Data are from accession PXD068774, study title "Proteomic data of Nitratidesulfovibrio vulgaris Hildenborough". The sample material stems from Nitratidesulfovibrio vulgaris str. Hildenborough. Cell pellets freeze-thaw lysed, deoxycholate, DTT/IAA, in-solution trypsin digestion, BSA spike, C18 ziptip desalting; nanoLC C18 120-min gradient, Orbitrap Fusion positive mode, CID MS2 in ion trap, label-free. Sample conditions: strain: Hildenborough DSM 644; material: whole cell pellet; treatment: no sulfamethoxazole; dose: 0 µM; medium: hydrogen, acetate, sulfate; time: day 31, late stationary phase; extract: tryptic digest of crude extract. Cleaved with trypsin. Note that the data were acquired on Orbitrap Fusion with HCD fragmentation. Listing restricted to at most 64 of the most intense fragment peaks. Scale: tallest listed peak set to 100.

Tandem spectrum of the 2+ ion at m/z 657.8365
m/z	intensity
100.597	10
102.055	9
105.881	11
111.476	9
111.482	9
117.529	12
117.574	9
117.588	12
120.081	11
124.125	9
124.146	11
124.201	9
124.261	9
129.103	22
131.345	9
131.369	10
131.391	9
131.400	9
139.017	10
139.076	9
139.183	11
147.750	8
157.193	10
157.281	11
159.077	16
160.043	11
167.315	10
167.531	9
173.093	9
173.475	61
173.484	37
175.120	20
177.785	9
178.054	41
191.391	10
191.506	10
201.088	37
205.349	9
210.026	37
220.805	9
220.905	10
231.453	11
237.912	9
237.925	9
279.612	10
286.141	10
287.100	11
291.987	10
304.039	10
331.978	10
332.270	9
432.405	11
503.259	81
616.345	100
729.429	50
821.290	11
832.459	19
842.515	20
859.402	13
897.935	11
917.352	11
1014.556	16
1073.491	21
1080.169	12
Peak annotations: y1 at 175.12; y5 at 503.26; y6 at 616.35; y7 at 729.43; y8 at 842.52; y10 at 1014.56; a2 at 159.08; int GDL at 286.14; int NGD at 287.10
Proposed peptide: DANGDLIIGVGDR [0.99]
Mods: none | Formula: C54H91N17O21 | Monoisotopic mass: 1313.6575 Da | Error: +0.7 ppm | Share of listed intensity explained: 30% | Protein match: Small ribosomal subunit protein bS1 (rpsA, Q726F8) | Location: 71-83 | Species: Nitratidesulfovibrio vulgaris | Residues whose order the peaks leave open: D1-N3, G4-D5, G9-D12